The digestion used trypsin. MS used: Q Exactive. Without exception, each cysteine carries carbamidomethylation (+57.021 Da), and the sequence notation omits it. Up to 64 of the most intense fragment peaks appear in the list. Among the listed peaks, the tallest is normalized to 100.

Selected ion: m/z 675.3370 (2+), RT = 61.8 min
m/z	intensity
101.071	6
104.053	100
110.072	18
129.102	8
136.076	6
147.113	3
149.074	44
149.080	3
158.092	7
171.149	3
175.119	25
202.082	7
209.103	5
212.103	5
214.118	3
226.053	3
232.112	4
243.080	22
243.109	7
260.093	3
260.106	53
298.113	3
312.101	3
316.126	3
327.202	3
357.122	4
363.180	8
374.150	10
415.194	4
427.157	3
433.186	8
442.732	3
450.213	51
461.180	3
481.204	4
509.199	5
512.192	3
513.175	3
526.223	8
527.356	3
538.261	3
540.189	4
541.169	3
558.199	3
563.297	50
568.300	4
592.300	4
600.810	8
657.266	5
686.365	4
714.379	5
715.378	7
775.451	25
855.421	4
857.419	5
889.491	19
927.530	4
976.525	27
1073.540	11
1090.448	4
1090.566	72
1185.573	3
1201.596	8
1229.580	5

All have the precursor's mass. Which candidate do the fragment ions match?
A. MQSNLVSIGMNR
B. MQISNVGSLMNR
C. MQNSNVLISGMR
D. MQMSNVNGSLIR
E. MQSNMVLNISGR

MQNSNVLISGMR, option C.

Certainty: 99%
Peak identities: 101.071 is immonium Q; 104.053 is immonium M; 158.092 is y1-NH3; 175.119 is y1; 202.082 is int. NS; 214.118 is int. NV; 232.112 is a2; 243.080 is b2-NH3; 243.109 is int. QN; 260.106 is b2; 298.113 is int. NSN-H2O; 316.126 is int. NSN; 327.202 is int. NVL; 357.122 is b3-NH3; 363.180 is y3; 374.150 is b3; 415.194 is int. NSNV; 433.186 is y4-NH3; 450.213 is y4; 461.180 is b4; 558.199 is b5-NH3; 563.297 is y5; 600.810 is y11-H2O++; 657.266 is b6-NH3; 775.451 is y7; 889.491 is y8; 976.525 is y9; 1073.540 is y10-NH3; 1090.566 is y10; 1201.596 is y11-NH3